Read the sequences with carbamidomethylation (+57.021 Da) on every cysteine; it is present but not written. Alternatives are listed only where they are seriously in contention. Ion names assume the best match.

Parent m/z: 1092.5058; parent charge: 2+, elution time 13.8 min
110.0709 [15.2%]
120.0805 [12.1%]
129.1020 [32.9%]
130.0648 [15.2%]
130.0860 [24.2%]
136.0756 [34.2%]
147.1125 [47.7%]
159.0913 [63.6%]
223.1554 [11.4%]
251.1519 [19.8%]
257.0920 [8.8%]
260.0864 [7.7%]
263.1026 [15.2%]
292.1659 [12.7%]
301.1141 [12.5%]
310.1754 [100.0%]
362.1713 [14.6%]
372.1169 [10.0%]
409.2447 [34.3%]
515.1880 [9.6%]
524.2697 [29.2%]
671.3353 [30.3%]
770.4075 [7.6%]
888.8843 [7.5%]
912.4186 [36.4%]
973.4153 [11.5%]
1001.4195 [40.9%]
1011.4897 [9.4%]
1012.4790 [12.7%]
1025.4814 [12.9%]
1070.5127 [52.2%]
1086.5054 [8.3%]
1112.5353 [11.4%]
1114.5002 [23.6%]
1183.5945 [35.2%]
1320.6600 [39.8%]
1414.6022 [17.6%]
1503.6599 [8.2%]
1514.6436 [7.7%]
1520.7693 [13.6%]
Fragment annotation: 310.1754 = y2 | 159.0913 = immonium W | 1070.5127 = y9 | 147.1125 = y1 | 1001.4195 = b9 | 1320.6600 = y11 | 1183.5945 = y10 | 409.2447 = y3 | 136.0756 = immonium Y | 129.1020 = y1-H2O | 671.3353 = y5 | 524.2697 = y4 | 130.0860 = y1-NH3 | 1114.5002 = b10 | 251.1519 = internal LH | 1414.6022 = b13 | 263.1026 = internal FD | 110.0709 = immonium H | 362.1713 = internal VFD | 1520.7693 = y13 | 292.1659 = y2-H2O | 301.1141 = internal GNE | 120.0805 = immonium F | 973.4153 = a9 | 223.1554 = internal LH-CO | 515.1880 = b5-H2O | 1086.5054 = a10 | 260.0864 = internal SDG | 770.4075 = y6
Shortlist:
1. WSDGSMSLHLGNEVFDVYK (prob. 0.99)
Mass error: -1.1 ppm; Explained intensity: 85%; Bond coverage: 10 of 18; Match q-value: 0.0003; Residues the ladder does not order: W1-M6, S7-L8, G11-E13

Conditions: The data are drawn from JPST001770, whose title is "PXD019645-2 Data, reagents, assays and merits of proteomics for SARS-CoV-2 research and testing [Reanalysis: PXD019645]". Protease used: trypsin. The instrument used was Orbitrap Fusion Lumos.